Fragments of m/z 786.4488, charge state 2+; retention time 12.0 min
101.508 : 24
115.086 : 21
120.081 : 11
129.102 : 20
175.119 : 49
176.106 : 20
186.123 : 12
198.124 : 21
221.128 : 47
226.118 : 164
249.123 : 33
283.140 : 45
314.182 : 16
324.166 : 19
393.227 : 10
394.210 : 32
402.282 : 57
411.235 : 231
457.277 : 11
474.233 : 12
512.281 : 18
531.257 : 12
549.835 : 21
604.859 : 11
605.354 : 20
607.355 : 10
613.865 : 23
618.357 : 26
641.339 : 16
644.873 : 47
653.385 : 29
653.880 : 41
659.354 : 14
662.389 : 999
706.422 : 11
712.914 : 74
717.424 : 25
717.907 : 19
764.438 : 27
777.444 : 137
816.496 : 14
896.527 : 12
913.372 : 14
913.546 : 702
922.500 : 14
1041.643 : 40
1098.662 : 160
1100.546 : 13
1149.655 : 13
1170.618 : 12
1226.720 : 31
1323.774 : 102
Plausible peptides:
- FTPQGKPVVTDVKR - 0.99
PTMs: none; Calculated monoisotopic mass: 1570.8831 Da; Matched intensity: 91%; Backbone bonds with an ion: 11 of 13; Protein: Small ribosomal subunit protein uS8 (rpsH, B2UQM4); Neutral mass: 1570.883 Da; Residues whose order the peaks leave open: T10-D11, V12-K13
Interpreted peaks: y1+ = 175.119; y3+ = 402.282; y5+ = 618.357; y6+ = 717.424; y7+ = 816.496; y8+ = 913.546; y8++ = 457.277; y9+ = 1041.643; y10+ = 1098.662; y10++ = 549.835; y11+ = 1226.720; y11++ = 613.865; y12+ = 1323.774; y12++ = 662.389; y13++ = 712.914; b2+ = 249.123; b4+ = 474.233; b5+ = 531.257; b6+ = 659.354; b11+ = 1170.618; y8-NH3+ = 896.527; y11-H2O++ = 604.859; y11-NH3++ = 605.354; y12-H2O++ = 653.385; y12-NH3++ = 653.880; b6-H2O+ = 641.339; a2+ = 221.128; precursor-H2O++ = 777.444; internal GK = 186.123; internal PQ-CO = 198.124; internal PQ = 226.118; internal PQG = 283.140; internal QGK = 314.182; internal PQGK = 411.235; internal PQGKPV = 607.355; immonium F = 120.081

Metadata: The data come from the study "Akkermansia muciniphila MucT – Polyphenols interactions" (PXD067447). The origin of the sample is Akkermansia muciniphila ATCC BAA-835. Recorded for this sample: strain: MucT (ATCC BAA-835); material: cells; medium: basal medium; treatment: vehicle control; time: 21 h. The proteins had been digested by trypsin. MS instrument: Orbitrap Exploris 480 | fragmentation: HCD.